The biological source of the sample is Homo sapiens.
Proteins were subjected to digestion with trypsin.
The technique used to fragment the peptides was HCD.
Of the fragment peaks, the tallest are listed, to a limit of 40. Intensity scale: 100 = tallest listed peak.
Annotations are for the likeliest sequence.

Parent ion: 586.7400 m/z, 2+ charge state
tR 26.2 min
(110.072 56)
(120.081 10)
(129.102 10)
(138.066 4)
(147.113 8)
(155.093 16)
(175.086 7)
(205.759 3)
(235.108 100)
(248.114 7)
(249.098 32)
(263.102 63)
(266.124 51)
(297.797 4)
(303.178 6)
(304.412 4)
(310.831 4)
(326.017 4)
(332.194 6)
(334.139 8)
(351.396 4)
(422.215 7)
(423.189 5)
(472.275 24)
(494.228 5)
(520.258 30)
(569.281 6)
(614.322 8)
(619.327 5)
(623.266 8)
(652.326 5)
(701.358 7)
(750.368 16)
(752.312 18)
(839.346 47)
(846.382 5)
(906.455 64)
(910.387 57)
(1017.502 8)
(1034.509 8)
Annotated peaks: 147.113 -> y1 +K, 423.189 -> y3 +M(ox)E, 494.228 -> y4 +A, 623.266 -> y5 +E, 752.312 -> y6 +E, 839.346 -> y7 +S, 910.387 -> y8 +A, 263.102 -> b2 +DF, 334.139 -> b3 +A, 129.102 -> y1-H2O, 846.382 -> y8-CH4SO, 235.108 -> a2, 120.081 -> imm. F
Best match: DFASEEAM(ox)EK
Assignment confidence: high, 99%
Could also be: none
Chemical formula: C48H73N11O21S
Calculated monoisotopic mass: 1171.4703 Da
Mass error: -4.2 ppm
Share of listed intensity explained: 46%
Source protein: Dynein axonemal intermediate chain 7 (DNAI7, Q6TDU7)
Position in protein: 682-691
Neutral mass: 1171.465 Da
Residues the ladder does not order: D1-F2, M8-E9